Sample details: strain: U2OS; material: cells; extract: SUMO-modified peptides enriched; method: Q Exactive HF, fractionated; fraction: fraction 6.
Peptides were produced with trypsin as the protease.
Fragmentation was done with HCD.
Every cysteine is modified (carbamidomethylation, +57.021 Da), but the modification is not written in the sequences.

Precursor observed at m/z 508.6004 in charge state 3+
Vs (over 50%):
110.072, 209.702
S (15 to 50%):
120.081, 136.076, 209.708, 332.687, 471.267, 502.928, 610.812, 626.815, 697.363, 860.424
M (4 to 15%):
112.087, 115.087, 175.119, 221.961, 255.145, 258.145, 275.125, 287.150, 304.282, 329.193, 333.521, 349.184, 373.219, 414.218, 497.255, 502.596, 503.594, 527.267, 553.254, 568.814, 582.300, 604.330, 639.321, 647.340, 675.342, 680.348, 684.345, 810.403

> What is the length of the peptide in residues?
Length: 13 residues.

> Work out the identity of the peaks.
y1 at 175.12, y3 at 329.19, y5 at 471.27, y7 at 697.36, y7 2+ at 349.18, y8 at 860.42, y10 2+ at 582.30, y11 2+ at 610.81, b5 2+ at 332.69, b6 2+ at 414.22, b8 2+ at 527.27, b11 2+ at 626.82, b12 2+ at 675.34, y2-NH3 at 255.15, b2-NH3 at 287.15, b5-NH3 at 647.34, b6-NH3 at 810.40, precursor-H2O 3+ at 502.60, precursor-NH3 3+ at 502.93, immonium R-NH3 at 112.09, immonium F at 120.08, immonium Y at 136.08

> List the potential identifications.
FRGFRYPEAAGPR (0.99)